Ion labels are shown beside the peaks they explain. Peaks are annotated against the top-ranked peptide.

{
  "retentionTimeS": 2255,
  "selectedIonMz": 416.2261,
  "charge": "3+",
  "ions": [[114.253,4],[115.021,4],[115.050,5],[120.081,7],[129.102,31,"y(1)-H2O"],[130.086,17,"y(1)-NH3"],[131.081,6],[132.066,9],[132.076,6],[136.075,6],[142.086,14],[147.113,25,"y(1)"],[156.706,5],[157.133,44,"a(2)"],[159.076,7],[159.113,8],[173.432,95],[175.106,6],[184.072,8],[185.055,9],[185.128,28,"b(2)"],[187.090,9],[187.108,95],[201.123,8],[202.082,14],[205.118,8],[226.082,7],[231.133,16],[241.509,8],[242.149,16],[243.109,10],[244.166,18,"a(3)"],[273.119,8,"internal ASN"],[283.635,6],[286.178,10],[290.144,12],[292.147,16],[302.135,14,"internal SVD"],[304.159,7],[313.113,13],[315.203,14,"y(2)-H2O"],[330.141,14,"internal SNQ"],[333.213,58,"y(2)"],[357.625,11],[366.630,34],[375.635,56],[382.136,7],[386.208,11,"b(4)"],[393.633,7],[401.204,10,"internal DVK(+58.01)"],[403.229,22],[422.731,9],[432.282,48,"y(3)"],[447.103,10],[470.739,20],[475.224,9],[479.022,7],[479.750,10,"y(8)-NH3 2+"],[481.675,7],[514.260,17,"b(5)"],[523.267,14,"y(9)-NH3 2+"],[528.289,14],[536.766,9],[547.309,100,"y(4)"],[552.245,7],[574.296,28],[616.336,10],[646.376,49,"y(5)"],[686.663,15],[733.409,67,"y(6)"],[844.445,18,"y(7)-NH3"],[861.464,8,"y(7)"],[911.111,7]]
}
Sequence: IASNQSVDVK(+58.01)K (0.75)
Precursor neutral mass: 1245.656 Da

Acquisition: The sample is from Mus musculus. Protein digestion was performed with trypsin. What were the spectra measured on? Orbitrap Fusion.